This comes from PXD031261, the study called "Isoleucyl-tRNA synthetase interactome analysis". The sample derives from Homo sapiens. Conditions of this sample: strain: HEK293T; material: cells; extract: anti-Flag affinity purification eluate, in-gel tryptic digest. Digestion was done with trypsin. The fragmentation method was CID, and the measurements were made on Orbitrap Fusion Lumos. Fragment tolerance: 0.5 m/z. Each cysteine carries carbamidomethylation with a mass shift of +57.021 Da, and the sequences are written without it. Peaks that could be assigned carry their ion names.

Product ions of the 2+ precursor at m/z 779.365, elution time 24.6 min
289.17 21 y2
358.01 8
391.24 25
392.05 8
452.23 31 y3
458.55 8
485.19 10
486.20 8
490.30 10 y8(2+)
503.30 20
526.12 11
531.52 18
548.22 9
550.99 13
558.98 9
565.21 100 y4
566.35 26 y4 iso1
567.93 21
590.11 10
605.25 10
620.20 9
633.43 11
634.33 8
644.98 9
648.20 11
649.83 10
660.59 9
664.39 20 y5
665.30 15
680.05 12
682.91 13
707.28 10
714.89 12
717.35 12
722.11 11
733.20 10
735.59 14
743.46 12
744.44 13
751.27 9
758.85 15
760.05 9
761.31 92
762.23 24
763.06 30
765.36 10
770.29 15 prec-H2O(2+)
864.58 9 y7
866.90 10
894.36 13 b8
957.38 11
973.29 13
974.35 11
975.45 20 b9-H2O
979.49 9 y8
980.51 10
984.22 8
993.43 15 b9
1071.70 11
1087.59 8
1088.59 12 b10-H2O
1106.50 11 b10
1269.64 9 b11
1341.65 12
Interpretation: CTTSEDSLVLYNR
ID confidence: 99%
Other possibilities: none in contention
Mods: only the fixed ones; Monoisotopic mass: 1556.7141 Da; Cleavages seen: 6 of 12; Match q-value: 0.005; Source protein: Bifunctional glutamate/proline--tRNA ligase (EPRS1, P07814); Protein positions: 744-756; Species: Homo sapiens; Observed mass: 1556.715 Da; Termini: one end was not made by the enzyme; Stretches of unproven order: C1-E5, S7-L8, N12-R13